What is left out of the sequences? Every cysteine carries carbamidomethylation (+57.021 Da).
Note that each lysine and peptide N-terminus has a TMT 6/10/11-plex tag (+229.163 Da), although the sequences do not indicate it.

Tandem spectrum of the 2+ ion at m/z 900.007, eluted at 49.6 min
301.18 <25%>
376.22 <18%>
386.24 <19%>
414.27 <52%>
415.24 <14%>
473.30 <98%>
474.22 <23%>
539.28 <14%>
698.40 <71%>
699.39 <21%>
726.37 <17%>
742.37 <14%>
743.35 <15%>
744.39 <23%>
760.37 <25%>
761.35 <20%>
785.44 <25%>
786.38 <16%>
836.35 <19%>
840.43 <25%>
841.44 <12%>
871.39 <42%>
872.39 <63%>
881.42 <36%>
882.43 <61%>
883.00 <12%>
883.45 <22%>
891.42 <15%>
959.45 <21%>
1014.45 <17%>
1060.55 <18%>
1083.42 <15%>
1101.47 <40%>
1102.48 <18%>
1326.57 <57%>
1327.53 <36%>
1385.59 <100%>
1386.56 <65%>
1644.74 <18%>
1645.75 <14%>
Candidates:
1. ALPNNTSSSPQPK 0.99
Mods: only the fixed ones
Elemental formula: C72[13C]8H133N19[15N]2O25
Bonds covered: 9 of 12
Protein match: Cellular tumor antigen p53 (TP53, P04637)
Location: 307-319
Organism: Homo sapiens
Observed mass: 1797.999 Da
Peaks accounted for:
* 1385.59 = y11
* 473.30 = y2
* 698.40 = y4
* 1386.56 = y11 M+1
* 872.39 = y6
* 1326.57 = b11
* 414.27 = b2
* 1101.47 = b9
* 1327.53 = b11 M+1
* 301.18 = b1
* 840.43 = b6
* 785.44 = y5
* 474.22 = y2 M+1
* 959.45 = y7
* 699.39 = y4 M+1
* 386.24 = a2
* 1060.55 = y8
* 1102.48 = b9 M+1
* 376.22 = y1
* 1014.45 = b8
* 786.38 = y5 M+1
* 1083.42 = b9-H2O
* 415.24 = b2 M+1
* 841.44 = b6 M+1

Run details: The study's record names Homo sapiens and Bos taurus. Protease used: trypsin. Note that the data were acquired on Orbitrap Fusion Lumos with CID fragmentation. The fragment scans are low resolution (about ±0.5 m/z).